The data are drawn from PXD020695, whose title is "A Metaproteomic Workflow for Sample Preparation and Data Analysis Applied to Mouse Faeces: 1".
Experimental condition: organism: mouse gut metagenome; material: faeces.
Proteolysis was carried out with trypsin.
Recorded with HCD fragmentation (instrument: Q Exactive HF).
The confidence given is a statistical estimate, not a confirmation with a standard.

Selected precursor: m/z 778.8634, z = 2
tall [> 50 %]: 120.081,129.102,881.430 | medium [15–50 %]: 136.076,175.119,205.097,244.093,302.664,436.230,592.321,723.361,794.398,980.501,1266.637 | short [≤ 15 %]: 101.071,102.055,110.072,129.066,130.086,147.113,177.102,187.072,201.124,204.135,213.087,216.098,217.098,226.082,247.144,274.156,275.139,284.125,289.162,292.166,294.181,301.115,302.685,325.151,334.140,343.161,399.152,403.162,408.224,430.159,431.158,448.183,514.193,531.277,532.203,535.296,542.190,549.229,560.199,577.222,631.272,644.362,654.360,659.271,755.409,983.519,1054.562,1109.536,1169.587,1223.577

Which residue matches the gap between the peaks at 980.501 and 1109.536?
Spacing 129.035 -> glutamate (E), residue mass 129.043.

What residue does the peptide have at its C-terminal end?
Arginine (R).

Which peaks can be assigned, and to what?
175.119 = y1; 289.162 = y2; 436.230 = y3; 535.296 = y4; 592.321 = y5; 723.361 = y6; 794.398 = y7; 881.430 = y8; 980.501 = y9; 1109.536 = y10; 1223.577 = y11; 205.097 = b2; 334.140 = b3; 448.183 = b4; 577.222 = b5; 431.158 = b4-NH3; 560.199 = b5-NH3; 659.271 = b6-NH3; 177.102 = a2; 549.229 = a5; 187.072 = GE internal; 216.098 = EN-CO internal; 226.082 = EN-H2O internal; 244.093 = EN internal; 247.144 = VF internal; 301.115 = GEN internal; 325.151 = NEV-H2O internal; 343.161 = NEV internal; 430.159 = GENE internal; 102.055 = Imm-E; 120.081 = Imm-F

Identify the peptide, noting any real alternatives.
FGENEVSAMGVFNR, 0.99

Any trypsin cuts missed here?
No, none.

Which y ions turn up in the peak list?
y1, y2, y3, y4, y5, y6, y7, y8, y9, y10 and y11.

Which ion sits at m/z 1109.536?
m/z 1109.536 corresponds to y10, i.e. the last 10 residues (EVSAMGVFNR), charge 1+.

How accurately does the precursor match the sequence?
The calculated value is m/z 778.8617, and the resulting error is +2.1 ppm.